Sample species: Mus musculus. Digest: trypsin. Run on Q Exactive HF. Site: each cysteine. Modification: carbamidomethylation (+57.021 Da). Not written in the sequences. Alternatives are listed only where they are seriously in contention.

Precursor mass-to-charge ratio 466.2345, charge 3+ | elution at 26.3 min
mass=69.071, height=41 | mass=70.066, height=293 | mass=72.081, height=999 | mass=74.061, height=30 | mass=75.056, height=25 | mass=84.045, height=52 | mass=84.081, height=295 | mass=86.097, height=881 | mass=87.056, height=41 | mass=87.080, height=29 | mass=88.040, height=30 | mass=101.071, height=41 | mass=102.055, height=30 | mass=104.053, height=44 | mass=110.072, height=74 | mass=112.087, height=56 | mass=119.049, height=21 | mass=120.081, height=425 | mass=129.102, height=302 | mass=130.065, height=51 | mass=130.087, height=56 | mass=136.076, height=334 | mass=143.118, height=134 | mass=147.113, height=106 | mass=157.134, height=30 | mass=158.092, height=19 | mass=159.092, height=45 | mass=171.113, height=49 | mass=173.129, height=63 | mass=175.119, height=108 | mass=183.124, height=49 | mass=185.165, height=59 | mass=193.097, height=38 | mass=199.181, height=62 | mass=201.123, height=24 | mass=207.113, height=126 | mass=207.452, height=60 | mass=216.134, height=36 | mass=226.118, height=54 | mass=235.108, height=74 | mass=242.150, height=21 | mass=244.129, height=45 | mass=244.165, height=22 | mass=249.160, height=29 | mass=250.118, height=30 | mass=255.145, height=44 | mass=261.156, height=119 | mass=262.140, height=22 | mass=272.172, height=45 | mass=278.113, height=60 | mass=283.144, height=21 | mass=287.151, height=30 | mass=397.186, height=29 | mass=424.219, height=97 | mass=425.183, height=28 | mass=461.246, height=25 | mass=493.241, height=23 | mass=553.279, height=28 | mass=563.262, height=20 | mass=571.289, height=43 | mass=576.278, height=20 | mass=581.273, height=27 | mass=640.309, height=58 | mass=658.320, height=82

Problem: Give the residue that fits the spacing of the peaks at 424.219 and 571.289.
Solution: Observed 147.070, residue mass 147.068, matched to phenylalanine (F).

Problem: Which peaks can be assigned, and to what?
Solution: 147.113 y1 | 74.061 y1^2 | 261.156 y2 | 424.219 y3 | 571.289 y4 | 658.320 y5 | 216.134 b2 | 493.241 b5 | 640.309 b6 | 129.102 y1-H2O | 130.087 y1-NH3 | 244.129 y2-NH3 | 553.279 y4-H2O | 255.145 b3-H2O | 278.113 int GYG | 425.183 int FYN | 72.081 V immonium | 84.081 K-NH3 immonium | 87.056 N immonium | 120.081 F immonium | 136.076 Y immonium

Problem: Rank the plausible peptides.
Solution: {"SKGYGFVSFYNK": "99%"}

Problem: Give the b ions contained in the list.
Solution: b2, b5 and b6.